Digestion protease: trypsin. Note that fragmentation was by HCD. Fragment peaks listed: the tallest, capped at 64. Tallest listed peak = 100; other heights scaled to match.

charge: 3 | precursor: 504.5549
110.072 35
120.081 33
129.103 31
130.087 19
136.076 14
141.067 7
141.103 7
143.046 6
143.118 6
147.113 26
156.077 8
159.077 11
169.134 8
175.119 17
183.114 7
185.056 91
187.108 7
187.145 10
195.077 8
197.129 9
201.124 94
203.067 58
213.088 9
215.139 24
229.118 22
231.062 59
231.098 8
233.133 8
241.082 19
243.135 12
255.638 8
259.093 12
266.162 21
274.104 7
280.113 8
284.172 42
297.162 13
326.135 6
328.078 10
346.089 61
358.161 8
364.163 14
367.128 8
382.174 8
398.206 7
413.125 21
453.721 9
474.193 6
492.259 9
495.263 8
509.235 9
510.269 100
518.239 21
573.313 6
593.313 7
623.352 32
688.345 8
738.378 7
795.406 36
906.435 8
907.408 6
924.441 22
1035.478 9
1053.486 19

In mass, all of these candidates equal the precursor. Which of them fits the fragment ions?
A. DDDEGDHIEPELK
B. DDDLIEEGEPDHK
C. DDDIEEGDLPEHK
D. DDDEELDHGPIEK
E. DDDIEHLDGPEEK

Candidate C. Looking at matched b and y ions, we get 3 for A, 5 for B, 12 for C, 5 for D and 5 for E.

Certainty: 99%
Fragment matches: Imm-H 110.072, y1-H2O 129.103, y1-NH3 130.087, y1 147.113, DI-CO internal 201.124, a2 203.067, IE-CO internal 215.139, DI internal 229.118, b2 231.062, EE-CO internal 231.098, EE-H2O internal 241.082, IE internal 243.135, y4++ 255.638, EE internal 259.093, y2-H2O 266.162, y2 284.172, b3-H2O 328.078, b3 346.089, DIE internal 358.161, PEH internal 364.163, y7++ 398.206, y8-H2O++ 453.721, y4-H2O 492.259, y4 510.269, y9-H2O++ 518.239, y5 623.352, y6 738.378, y7 795.406, y8-H2O 906.435, y8 924.441, y9-H2O 1035.478, y9 1053.486